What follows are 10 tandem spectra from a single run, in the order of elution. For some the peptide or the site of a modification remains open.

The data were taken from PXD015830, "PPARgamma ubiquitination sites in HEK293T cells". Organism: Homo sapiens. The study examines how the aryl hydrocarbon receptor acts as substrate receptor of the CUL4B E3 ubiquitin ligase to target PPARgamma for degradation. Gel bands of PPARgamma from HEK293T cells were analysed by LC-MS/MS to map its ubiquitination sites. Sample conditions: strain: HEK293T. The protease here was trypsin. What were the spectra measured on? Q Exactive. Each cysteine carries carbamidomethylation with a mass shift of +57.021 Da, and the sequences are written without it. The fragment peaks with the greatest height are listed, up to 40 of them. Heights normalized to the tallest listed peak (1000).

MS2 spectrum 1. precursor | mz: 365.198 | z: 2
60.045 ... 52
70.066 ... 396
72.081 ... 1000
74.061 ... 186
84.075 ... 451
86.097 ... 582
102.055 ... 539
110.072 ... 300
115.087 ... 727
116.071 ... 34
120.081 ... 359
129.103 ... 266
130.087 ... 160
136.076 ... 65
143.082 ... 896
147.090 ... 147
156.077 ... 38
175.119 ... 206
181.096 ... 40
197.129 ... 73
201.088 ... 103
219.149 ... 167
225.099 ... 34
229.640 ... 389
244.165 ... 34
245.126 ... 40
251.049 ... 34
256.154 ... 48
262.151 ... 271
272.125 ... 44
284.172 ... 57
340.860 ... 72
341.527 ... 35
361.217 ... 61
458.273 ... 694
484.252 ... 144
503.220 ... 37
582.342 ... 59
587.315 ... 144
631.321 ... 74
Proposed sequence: AAEPVSR
Posterior probability: 98%
Peak assignments: 60.045 S immonium; 70.066 P immonium; 72.081 V immonium; 102.055 E immonium; 115.087 a2; 143.082 b2; 175.119 y1; 197.129 int(PV); 201.088 int(AE); 229.640 y4++; 245.126 y2-NH3; 262.151 y2; 272.125 b3; 361.217 y3; 458.273 y4; 587.315 y5

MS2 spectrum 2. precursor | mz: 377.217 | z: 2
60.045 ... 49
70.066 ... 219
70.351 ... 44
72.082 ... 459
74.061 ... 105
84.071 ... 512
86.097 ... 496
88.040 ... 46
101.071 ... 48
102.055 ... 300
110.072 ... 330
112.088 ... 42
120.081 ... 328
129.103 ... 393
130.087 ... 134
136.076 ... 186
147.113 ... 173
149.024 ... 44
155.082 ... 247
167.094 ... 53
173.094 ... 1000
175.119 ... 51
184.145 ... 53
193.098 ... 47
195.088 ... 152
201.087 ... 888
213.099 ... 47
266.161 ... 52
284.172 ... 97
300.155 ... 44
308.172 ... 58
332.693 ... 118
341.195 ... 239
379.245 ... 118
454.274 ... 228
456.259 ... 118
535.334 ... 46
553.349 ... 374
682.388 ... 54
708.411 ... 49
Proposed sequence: AEVLGHK
Posterior probability: 99%
Peak assignments: 72.082 V immonium; 86.097 L/I immonium; 102.055 E immonium; 110.072 H immonium; 129.103 y1-H2O; 130.087 y1-NH3; 147.113 y1; 167.094 int(GH-CO); 173.094 a2; 195.088 int(GH); 201.087 b2; 266.161 y2-H2O; 284.172 y2; 300.155 b3; 308.172 int(LGH); 332.693 y6-H2O++; 341.195 y3; 454.274 y4; 553.349 y5; 682.388 y6

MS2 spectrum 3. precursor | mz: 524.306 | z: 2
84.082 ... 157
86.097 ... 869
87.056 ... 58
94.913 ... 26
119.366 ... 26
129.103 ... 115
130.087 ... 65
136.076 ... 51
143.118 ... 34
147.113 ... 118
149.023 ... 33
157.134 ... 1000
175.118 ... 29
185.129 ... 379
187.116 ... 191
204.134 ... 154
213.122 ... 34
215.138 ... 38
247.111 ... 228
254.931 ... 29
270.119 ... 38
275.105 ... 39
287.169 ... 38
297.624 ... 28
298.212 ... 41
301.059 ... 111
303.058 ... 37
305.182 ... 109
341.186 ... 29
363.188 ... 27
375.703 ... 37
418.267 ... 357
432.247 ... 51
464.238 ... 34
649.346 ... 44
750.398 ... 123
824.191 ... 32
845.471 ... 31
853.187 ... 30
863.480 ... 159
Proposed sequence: AILTGKTTDK
Posterior probability: 99%
Peak assignments: 84.082 K-NH3 immonium; 86.097 L/I immonium; 129.103 y1-H2O; 130.087 y1-NH3; 147.113 y1; 157.134 a2; 185.129 b2; 215.138 int(LT); 287.169 int(TGK); 298.212 b3; 363.188 y3; 375.703 y7++; 432.247 y8++; 464.238 y4; 649.346 y6; 750.398 y7; 845.471 y8-H2O; 863.480 y8

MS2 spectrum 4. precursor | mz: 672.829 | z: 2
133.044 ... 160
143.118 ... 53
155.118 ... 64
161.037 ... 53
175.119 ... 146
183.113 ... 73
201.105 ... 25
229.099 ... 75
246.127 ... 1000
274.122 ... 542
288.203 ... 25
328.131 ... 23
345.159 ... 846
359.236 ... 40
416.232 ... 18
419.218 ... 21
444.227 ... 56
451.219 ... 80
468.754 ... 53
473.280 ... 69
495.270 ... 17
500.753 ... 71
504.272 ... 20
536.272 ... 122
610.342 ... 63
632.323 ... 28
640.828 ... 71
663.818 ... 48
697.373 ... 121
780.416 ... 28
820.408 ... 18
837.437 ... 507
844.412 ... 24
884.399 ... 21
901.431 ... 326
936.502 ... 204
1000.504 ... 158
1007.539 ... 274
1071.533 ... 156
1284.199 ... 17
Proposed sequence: CLAVGM[+15.9949]SHNAIR
Posterior probability: 99%
Peak assignments: 133.044 a1; 175.119 y1; 246.127 a2; 274.122 b2; 288.203 y2; 345.159 b3; 359.236 y3; 416.232 a4; 419.218 y8-CH4SO++; 444.227 b4; 451.219 y8++; 468.754 y9-CH4SO++; 473.280 y4; 500.753 y9++; 504.272 y10-CH4SO++; 536.272 y10++; 610.342 y5; 640.828 p-CH4SO++; 663.818 p-H2O++; 697.373 y6; 780.416 y7-CH4SO; 837.437 y8-CH4SO; 844.412 y7; 884.399 y8-NH3; 901.431 y8; 936.502 y9-CH4SO; 1000.504 y9; 1007.539 y10-CH4SO; 1071.533 y10

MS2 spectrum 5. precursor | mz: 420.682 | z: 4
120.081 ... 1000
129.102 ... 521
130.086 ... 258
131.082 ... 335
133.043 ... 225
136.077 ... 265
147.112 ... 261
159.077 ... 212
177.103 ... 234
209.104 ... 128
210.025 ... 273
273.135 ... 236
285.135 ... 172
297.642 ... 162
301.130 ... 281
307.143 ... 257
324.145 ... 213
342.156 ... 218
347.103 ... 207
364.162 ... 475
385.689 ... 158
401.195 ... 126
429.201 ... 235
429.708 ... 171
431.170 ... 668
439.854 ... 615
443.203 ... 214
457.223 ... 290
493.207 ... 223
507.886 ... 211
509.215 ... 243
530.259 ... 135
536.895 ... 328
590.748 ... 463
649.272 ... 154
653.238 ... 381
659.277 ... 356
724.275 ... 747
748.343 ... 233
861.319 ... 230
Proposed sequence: ASGFHYGVHACEGCK
Posterior probability: 99%
Peak assignments: 120.081 F immonium; 129.102 y1-H2O; 130.086 y1-NH3; 131.082 a2; 133.043 C(cam) immonium; 136.077 Y immonium; 147.112 y1; 159.077 b2; 209.104 int(HA); 273.135 int(HY-CO); 285.135 int(FH); 301.130 int(HY); 307.143 y2; 342.156 int(GFH); 347.103 int(CEG); 364.162 y3; 431.170 y7++; 439.854 y11+++; 457.223 int(HYGV); 493.207 y4; 507.886 y13+++; 509.215 y9++; 536.895 y14+++; 590.748 y10++; 653.238 y5; 659.277 y11++; 724.275 y6

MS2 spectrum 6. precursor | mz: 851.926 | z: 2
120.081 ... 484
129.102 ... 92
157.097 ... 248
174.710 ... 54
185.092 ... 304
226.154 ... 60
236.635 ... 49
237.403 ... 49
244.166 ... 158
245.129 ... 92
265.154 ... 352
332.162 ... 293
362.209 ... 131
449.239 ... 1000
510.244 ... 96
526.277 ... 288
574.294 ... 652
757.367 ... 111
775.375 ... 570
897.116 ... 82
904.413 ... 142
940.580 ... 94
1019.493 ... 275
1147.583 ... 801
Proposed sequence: unidentified

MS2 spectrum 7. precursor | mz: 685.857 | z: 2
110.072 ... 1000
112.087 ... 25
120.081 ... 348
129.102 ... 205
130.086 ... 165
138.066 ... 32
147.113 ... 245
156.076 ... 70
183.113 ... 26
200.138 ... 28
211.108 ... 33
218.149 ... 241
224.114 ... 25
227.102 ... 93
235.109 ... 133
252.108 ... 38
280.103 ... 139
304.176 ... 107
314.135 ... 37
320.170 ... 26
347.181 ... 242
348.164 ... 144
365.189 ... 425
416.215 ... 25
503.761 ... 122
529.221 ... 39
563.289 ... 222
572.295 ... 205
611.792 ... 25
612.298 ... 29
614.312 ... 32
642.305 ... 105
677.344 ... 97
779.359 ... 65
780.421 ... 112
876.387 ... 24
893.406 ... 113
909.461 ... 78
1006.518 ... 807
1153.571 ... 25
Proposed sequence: LNHPESSQLFAK
Posterior probability: 99%
Peak assignments: 110.072 H immonium; 120.081 F immonium; 129.102 y1-H2O; 130.086 y1-NH3; 147.113 y1; 200.138 a2; 211.108 b2-NH3; 218.149 y2; 224.114 int(NH-CO); 227.102 int(PE); 252.108 int(NH); 314.135 int(PES); 347.181 b3-H2O; 348.164 b3-NH3; 365.189 b3; 416.215 int(SSQL); 503.761 b9++; 529.221 int(PESSQ); 563.289 y10-H2O++; 572.295 y10++; 642.305 int(PESSQL); 677.344 p-NH3++; 780.421 y7; 876.387 b8-NH3; 893.406 b8; 909.461 y8; 1006.518 y9; 1153.571 b10

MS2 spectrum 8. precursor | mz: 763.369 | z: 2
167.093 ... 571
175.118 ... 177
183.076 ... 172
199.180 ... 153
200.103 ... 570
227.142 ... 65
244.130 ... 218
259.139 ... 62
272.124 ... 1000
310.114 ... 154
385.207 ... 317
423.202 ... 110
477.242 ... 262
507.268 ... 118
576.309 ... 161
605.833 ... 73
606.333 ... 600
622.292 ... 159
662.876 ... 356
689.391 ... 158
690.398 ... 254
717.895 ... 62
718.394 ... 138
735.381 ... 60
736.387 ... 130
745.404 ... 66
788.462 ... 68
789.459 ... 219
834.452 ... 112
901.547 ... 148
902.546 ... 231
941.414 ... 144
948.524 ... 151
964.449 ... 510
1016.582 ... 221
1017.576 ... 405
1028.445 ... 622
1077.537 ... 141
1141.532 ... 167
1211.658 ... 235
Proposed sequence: DGVLISEGQGFM[+15.9949]TR
Posterior probability: 90%
Peak assignments: 175.118 y1; 244.130 a3; 259.139 y2-NH3; 272.124 b3; 385.207 b4; 423.202 y3; 941.414 y8; 964.449 y9-CH4SO; 1028.445 y9; 1077.537 y10-CH4SO; 1141.532 y10

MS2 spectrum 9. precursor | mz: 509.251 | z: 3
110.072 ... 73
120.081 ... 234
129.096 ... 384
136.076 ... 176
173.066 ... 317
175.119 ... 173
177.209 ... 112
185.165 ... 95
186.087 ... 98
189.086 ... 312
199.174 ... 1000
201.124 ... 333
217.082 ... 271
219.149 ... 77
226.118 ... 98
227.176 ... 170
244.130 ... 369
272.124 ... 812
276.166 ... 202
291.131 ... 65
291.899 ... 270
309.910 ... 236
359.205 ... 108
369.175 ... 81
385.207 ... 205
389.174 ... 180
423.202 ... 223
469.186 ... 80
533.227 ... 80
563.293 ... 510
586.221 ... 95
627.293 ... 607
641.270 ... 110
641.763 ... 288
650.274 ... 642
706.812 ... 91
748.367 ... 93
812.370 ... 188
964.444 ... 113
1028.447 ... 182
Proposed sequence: DGVLISEGQGFM[+15.9949]TR
Posterior probability: 99%
Peak assignments: 120.081 F immonium; 175.119 y1; 244.130 a3; 272.124 b3; 276.166 y2; 359.205 y3-CH4SO; 369.175 y6-H2O++; 385.207 b4; 423.202 y3; 563.293 y5-CH4SO; 627.293 y5; 812.370 y7; 964.444 y9-CH4SO; 1028.447 y9

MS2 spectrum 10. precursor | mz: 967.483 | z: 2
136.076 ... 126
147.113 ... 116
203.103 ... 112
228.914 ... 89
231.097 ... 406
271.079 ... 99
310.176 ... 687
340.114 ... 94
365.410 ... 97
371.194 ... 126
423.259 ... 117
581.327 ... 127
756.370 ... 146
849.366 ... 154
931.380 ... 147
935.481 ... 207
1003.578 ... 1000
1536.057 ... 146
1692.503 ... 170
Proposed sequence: TETDM[+15.9949]SLHPLLQEIYK
Posterior probability: 90%
Peak assignments: 136.076 Y immonium; 147.113 y1; 203.103 a2; 231.097 b2; 310.176 y2; 371.194 int(LQE); 423.259 y3; 581.327 int(PLLQE); 931.380 b8; 935.481 p-CH4SO++; 1003.578 y8